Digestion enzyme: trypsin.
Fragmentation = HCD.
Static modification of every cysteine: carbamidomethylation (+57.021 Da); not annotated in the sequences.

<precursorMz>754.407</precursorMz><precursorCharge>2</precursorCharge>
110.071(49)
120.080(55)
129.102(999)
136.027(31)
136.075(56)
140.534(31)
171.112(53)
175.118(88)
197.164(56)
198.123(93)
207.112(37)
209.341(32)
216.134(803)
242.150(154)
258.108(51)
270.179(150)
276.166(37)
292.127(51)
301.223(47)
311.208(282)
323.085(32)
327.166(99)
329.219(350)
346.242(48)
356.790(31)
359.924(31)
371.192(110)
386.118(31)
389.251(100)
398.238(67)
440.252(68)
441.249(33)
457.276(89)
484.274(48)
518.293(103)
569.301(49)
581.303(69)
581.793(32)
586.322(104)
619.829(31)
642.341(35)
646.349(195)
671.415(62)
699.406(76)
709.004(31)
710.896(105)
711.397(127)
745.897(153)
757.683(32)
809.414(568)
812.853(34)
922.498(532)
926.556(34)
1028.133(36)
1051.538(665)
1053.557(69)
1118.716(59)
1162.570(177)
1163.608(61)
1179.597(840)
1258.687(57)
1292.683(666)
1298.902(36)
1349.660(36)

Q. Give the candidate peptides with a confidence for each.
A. SKLQEIYQELTR, near certain, 99%

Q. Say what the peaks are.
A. 136.075 -> Y immonium, 175.118 -> y1, 198.123 -> b2-18, 216.134 -> b2, 242.150 -> internal LQ, 258.108 -> internal QE, 276.166 -> y2, 292.127 -> internal YQ, 301.223 -> a3, 311.208 -> b3-18, 329.219 -> b3, 371.192 -> internal LQE, 389.251 -> y3, 440.252 -> b4-17, 457.276 -> b4, 484.274 -> internal LQEI, 518.293 -> y4, 581.303 -> y9-18(2+), 581.793 -> y9-17(2+), 586.322 -> b5, 646.349 -> y5, 699.406 -> b6, 710.896 -> y11(2+), 711.397 -> y11(2+)+i, 745.897 -> parent-17(2+), 809.414 -> y6, 922.498 -> y7, 1051.538 -> y8, 1162.570 -> y9-17, 1179.597 -> y9, 1292.683 -> y10